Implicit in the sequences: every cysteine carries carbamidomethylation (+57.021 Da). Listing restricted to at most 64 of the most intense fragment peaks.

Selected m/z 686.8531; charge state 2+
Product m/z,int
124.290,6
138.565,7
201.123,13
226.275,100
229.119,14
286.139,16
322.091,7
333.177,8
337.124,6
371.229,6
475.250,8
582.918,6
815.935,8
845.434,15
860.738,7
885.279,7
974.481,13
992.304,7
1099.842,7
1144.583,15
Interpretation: VEGLEGELAAAGEK, 90%
Modifications: none
Formula: C58H97N15O23
Theoretical neutral mass: 1371.6882 Da
Share of listed intensity explained: 37%
Protein's organism: Chlamydomonas reinhardtii
Measured neutral mass: 1371.692 Da
Annotation:
ion	m/z
a2	201.123
b2	229.119
b3	286.139
y3	333.177
y5	475.250
y9	845.434
y10	974.481
y12	1144.583

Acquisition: The study's record names Synechocystis sp. PCC 6803 and Chlamydomonas reinhardtii. Conditions of this sample: extract: co-immunoprecipitation eluate, in-gel trypsin digest. Protease: trypsin. The method of fragmentation was HCD.